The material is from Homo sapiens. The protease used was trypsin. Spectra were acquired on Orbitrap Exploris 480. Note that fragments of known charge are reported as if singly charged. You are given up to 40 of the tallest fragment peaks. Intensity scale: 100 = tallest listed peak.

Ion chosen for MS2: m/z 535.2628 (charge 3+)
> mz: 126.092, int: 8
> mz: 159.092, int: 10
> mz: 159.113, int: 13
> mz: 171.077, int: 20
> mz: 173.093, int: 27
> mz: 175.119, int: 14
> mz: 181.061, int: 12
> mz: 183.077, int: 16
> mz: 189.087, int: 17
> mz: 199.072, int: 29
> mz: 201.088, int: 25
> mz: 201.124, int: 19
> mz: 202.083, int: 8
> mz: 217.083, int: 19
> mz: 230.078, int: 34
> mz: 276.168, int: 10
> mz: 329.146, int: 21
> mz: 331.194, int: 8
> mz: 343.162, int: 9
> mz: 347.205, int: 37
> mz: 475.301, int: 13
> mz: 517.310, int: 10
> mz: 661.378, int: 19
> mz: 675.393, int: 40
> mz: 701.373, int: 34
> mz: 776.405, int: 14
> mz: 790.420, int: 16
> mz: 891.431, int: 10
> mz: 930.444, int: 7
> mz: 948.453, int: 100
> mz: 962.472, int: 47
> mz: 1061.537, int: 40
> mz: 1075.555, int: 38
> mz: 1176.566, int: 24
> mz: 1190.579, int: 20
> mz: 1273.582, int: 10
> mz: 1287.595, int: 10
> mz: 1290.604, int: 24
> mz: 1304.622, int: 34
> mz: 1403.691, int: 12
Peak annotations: no assignments
Match: no reliable match
Precursor neutral mass: 1602.767 Da